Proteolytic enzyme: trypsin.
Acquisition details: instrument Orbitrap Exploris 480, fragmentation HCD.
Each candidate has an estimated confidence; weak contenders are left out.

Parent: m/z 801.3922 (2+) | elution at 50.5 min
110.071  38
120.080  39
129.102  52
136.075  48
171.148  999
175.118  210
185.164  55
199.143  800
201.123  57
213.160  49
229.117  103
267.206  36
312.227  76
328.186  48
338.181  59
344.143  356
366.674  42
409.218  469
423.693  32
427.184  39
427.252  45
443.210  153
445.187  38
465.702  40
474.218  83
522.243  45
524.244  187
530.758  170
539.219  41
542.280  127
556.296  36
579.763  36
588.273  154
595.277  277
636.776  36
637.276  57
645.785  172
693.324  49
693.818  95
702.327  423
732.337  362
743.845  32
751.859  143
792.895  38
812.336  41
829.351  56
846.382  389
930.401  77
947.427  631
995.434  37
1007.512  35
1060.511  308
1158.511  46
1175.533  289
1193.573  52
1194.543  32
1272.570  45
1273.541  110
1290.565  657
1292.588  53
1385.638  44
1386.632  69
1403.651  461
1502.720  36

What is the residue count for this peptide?
14 amino acid residues.

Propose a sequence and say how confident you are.
VVIDDLTNHADAYR
Posterior probability: 0.99

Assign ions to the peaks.
175.12 -> y(1)+ +R, 338.18 -> y(2)+ +Y, 409.22 -> y(3)+ +A, 524.24 -> y(4)+ +D, 595.28 -> y(5)+ +A, 732.34 -> y(6)+ +H, 846.38 -> y(7)+ +N, 423.69 -> y(7)++, 947.43 -> y(8)+ +T, 474.22 -> y(8)++, 1060.51 -> y(9)+ +L, 530.76 -> y(9)++, 1175.53 -> y(10)+ +D, 588.27 -> y(10)++, 1290.57 -> y(11)+ +D, 645.79 -> y(11)++, 1403.65 -> y(12)+ +I, 702.33 -> y(12)++, 1502.72 -> y(13)+ +V, 751.86 -> y(13)++, 199.14 -> b(2)+ +VV, 312.23 -> b(3)+ +I, 427.25 -> b(4)+ +D, 542.28 -> b(5)+ +D, 1007.51 -> b(9)+, 1193.57 -> b(11)+ +AD, 829.35 -> y(7)-NH3+, 930.40 -> y(8)-NH3+, 465.70 -> y(8)-NH3++, 522.24 -> y(9)-NH3++, 1158.51 -> y(10)-NH3+, 579.76 -> y(10)-NH3++, 1273.54 -> y(11)-NH3+, 636.78 -> y(11)-H2O++, 637.28 -> y(11)-NH3++, 1385.64 -> y(12)-H2O+, 1386.63 -> y(12)-NH3+, 693.32 -> y(12)-H2O++, 693.82 -> y(12)-NH3++, 171.15 -> a(2)+, 185.16 -> internal-VI-CO, 201.12 -> internal-ID-CO, 213.16 -> internal-VI, 229.12 -> internal-ID, 328.19 -> internal-VID, 344.14 -> internal-IDD, 443.21 -> internal-VIDD, 110.07 -> H immonium, 136.08 -> Y immonium

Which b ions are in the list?
b2, b3, b4, b5, b9 and b11.

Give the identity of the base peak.
For m/z 171.148, the assignment is a(2)+: the first 2 residues (VV), charge 1+, minus CO.